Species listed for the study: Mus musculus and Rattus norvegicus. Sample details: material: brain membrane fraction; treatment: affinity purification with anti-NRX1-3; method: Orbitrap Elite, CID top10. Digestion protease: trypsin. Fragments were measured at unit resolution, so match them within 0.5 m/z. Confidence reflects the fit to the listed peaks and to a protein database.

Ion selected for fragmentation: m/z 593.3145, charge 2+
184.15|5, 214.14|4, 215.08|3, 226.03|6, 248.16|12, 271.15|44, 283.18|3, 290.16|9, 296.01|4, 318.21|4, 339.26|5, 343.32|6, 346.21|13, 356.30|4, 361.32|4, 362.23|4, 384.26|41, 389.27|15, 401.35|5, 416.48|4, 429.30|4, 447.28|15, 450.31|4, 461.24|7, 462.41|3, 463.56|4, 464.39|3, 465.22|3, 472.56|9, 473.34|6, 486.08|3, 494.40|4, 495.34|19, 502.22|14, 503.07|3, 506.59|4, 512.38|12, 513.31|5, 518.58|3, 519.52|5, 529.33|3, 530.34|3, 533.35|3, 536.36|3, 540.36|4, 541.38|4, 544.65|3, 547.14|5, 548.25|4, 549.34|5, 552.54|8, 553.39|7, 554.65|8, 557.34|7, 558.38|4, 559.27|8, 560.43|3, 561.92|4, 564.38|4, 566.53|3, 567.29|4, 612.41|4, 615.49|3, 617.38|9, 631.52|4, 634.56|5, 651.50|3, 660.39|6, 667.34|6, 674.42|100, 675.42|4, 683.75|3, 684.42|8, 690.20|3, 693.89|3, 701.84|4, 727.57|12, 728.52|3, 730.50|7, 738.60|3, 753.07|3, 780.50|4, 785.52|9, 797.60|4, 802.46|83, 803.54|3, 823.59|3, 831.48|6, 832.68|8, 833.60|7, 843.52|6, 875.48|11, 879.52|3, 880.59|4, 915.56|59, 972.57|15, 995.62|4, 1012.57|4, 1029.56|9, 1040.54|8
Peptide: [Carbamidomethyl]-VNLQGDIVDR (uncertain)
Precursor neutral mass: 1184.614 Da
Annotation:
290.16	y2 +DR
389.27	y3 +V
502.22	y4 +I
617.38	y5 +D
674.42	y6 +G
802.46	y7 +Q
915.56	y8 +L
1029.56	y9 +N
271.15	b2 +[Carbamidomethyl]-VN
384.26	b3 +L
512.38	b4 +Q
684.42	b6 +GD
785.52	y7-NH3
1012.57	y9-NH3
494.40	b4-H2O
495.34	b4-NH3
667.34	b6-NH3
780.50	b7-NH3
879.52	b8-NH3
356.30	a3
503.07	y4 iso1
513.31	b4 iso1
675.42	y6 iso1
803.54	y7 iso1